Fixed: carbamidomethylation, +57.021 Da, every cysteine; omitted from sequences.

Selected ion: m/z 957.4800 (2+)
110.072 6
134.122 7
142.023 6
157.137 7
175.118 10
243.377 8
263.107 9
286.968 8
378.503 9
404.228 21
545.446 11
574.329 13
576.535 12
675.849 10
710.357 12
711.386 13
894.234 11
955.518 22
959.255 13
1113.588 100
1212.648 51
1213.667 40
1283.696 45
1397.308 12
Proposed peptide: TSGAENAAVSAMLHAVAASR (prob. 0.90)
Molecular formula: C78H132N26O28S; Calculated monoisotopic mass: 1912.9425 Da; Bond coverage: 8 of 19; Protein: Coiled-coil domain-containing protein 97 (CCDC97, Q96F63); Taxon: Homo sapiens; Observed mass: 1912.945 Da; Residues whose order the peaks leave open: T1-A7, S10-A11, M12-L13, A15-V16, A17-S19
Marked peaks:
H immonium: 110.072
y1: 175.118
y4: 404.228
y6: 574.329
y7: 711.386
y9: 955.518
y11: 1113.588
y12: 1212.648
y13: 1283.696

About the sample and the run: Derived from Homo sapiens. Fragmentation | HCD.